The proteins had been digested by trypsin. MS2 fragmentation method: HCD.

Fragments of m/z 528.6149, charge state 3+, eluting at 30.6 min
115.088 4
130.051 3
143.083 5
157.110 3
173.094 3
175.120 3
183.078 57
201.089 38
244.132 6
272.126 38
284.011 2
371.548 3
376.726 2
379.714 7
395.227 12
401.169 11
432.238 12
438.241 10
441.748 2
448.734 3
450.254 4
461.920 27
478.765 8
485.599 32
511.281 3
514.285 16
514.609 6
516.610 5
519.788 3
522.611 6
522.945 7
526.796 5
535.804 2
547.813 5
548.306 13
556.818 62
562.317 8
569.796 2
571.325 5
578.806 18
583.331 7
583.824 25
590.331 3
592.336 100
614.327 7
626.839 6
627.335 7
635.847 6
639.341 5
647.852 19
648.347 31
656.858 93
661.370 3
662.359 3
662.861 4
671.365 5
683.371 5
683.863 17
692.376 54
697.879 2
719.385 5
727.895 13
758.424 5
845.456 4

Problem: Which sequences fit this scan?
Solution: [Acetyl]-SAAEAGGVFHRARGR (secure, 99%)

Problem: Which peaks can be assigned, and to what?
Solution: 115.09 [AA-CO internal]; 130.05 [b1+]; 143.08 [AA internal]; 157.11 [y1-H2O+]; 173.09 [a2+]; 175.12 [y1+]; 183.08 [b2-H2O+]; 201.09 [b2+]; 244.13 [a3+]; 272.13 [b3+]; 376.73 [y6++]; 401.17 [b4+]; 438.24 [y12+++]; 441.75 [y7-NH3++]; 461.92 [y13+++]; 485.60 [y14+++]; 519.79 [y9-NH3++]; 522.61 [precursor-H2O+++]; 522.95 [precursor-H2O+++ M+1]; 548.31 [y10-NH3++]; 556.82 [y10++]; 583.82 [y11-NH3++]; 592.34 [y11++]; 647.85 [y12-H2O++]; 648.35 [y12-NH3++]; 656.86 [y12++]; 683.37 [y13-H2O++]; 683.86 [y13-NH3++]; 692.38 [y13++]; 719.39 [y14-NH3++]; 727.90 [y14++]